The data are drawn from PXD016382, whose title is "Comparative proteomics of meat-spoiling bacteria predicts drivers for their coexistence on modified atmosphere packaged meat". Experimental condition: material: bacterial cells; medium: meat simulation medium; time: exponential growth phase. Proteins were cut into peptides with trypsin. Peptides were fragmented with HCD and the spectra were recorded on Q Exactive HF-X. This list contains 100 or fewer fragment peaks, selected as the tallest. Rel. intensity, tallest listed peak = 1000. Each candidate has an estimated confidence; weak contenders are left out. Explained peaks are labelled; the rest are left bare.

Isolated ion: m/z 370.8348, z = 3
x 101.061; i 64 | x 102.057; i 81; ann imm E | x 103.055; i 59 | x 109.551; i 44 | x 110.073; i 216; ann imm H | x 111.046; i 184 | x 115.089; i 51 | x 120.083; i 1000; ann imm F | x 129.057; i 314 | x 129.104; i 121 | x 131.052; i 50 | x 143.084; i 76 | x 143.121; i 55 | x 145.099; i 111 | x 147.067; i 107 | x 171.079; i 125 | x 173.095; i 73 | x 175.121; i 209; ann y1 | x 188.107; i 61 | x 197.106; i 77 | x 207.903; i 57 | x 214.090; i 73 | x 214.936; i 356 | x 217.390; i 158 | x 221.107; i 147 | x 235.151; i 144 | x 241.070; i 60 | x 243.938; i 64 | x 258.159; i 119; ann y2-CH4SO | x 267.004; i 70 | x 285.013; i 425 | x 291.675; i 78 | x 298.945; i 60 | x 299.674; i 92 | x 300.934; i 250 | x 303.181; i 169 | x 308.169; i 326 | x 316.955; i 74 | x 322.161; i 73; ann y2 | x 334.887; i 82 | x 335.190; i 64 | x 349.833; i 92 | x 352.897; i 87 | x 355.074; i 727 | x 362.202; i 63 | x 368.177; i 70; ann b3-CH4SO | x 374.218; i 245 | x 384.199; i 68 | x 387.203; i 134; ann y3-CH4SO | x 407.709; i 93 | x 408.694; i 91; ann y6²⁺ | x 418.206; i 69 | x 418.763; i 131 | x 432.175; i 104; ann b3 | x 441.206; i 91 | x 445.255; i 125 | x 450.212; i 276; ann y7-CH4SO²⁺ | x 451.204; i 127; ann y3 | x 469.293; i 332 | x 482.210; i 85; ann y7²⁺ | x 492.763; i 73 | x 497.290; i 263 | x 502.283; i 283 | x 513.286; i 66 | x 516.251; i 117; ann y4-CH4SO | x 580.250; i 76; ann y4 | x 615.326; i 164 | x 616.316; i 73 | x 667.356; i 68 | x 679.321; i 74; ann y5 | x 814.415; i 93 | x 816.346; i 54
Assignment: FM(ox)HVEEM(ox)R [firm, 99%]
Elemental formula: C46H71N13O15S2
Matched intensity: 27%
Backbone bonds with an ion: 7 of 7
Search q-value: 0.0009
Protein's organism: Brochothrix thermosphacta